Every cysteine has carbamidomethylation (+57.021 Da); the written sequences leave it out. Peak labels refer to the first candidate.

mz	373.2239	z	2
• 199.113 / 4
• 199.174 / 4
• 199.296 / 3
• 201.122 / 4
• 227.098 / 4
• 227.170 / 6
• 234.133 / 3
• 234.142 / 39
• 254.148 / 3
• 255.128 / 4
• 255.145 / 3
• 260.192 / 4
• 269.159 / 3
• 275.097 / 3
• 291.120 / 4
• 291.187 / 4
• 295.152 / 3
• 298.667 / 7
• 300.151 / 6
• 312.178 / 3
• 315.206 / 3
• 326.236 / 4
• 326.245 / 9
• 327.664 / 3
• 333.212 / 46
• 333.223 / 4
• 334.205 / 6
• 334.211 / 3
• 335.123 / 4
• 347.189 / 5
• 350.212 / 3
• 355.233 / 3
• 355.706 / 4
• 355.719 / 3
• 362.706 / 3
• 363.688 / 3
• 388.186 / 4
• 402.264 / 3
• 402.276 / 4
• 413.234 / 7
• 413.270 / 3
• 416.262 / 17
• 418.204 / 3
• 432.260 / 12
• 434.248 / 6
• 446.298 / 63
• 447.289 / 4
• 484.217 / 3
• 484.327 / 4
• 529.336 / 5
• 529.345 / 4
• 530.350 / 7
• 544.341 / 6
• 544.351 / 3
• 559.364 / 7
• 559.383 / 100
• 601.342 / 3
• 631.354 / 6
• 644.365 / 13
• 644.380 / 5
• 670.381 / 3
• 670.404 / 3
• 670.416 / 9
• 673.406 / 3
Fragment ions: y(2) at 234.142 | b(3) at 300.151 | y(3)-H2O at 315.206 | y(3) at 333.212 | b(4) at 413.234 | int(IIVS) at 413.270 | y(4) at 446.298 | y(5) at 559.383 | y(6)-H2O at 670.416
Possible identities:
1. GEIIVSK - probable, 85%
Calculated mass: 744.4382 Da | Explained intensity: 52% | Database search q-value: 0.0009 | Protein match: 3-ketoacyl-CoA thiolase (NEF87_001581, A0ABY6HP46) | Protein positions: 294-300 | Neutral mass: 744.433 Da | Order not shown by the fragments: G1-E2, S6-K7

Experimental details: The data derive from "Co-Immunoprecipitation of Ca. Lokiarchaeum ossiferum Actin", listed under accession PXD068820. Taxon: Candidatus Lokiarchaeum ossiferum. Recorded for this sample: material: formaldehyde-crosslinked cell lysate; treatment: IgG beads (control); extract: immunoprecipitation, on-bead digest. The digestion used trypsin. Instrument | timsTOF HT.